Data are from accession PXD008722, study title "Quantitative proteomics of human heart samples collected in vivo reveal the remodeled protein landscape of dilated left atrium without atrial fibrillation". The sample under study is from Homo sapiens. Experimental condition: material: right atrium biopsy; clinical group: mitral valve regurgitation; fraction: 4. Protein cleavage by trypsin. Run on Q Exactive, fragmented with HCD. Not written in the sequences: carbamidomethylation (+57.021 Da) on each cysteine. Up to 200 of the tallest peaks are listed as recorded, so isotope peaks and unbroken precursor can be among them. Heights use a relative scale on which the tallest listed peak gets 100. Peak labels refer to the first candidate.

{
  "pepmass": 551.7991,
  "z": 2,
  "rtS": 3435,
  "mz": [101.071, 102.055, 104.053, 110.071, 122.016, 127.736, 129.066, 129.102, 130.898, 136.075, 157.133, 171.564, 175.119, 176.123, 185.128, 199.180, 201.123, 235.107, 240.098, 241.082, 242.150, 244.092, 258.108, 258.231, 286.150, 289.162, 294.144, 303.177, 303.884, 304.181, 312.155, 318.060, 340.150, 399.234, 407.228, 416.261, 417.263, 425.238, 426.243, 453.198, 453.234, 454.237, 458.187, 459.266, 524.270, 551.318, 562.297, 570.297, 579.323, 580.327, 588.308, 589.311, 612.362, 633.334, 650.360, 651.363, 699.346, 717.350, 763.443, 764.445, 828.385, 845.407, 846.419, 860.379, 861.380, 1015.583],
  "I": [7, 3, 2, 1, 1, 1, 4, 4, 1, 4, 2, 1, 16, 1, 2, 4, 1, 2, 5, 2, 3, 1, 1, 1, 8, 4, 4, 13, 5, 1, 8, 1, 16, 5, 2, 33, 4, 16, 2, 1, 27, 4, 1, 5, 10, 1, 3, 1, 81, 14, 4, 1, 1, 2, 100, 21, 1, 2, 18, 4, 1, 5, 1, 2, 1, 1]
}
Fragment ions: 101.071 -> imm. Q | 136.075 -> imm. Y | 157.133 -> internal LA-28 | 175.119 -> y(1) | 176.123 -> y(1) isotope | 185.128 -> internal LA | 235.107 -> internal AY | 242.150 -> internal LQ | 286.150 -> y(2)-17 | 303.177 -> y(2) | 304.181 -> y(2) isotope | 312.155 -> a(3) | 340.150 -> b(3) | 399.234 -> y(3)-17 | 416.261 -> y(3) | 417.263 -> y(3) isotope | 425.238 -> a(4) | 426.243 -> a(4) isotope | 453.234 -> b(4) | 454.237 -> b(4) isotope | 524.270 -> b(5) | 562.297 -> y(4)-17 | 579.323 -> y(4) | 580.327 -> y(4) isotope | 633.334 -> y(5)-17 | 650.360 -> y(5) | 651.363 -> y(5) isotope | 763.443 -> y(6) | 764.445 -> y(6) isotope
Best candidate: [-17.0265]-QDLLAYLQR - almost certain
PTMs: cyclisation to pyroglutamate on the N-terminus
Molecular formula: C50H79N13O15
Precursor mass error: +1.6 ppm
Explained intensity: 84%
Backbone bonds with an ion: 6 of 8
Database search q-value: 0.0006
Order taken from the database: Q1-L3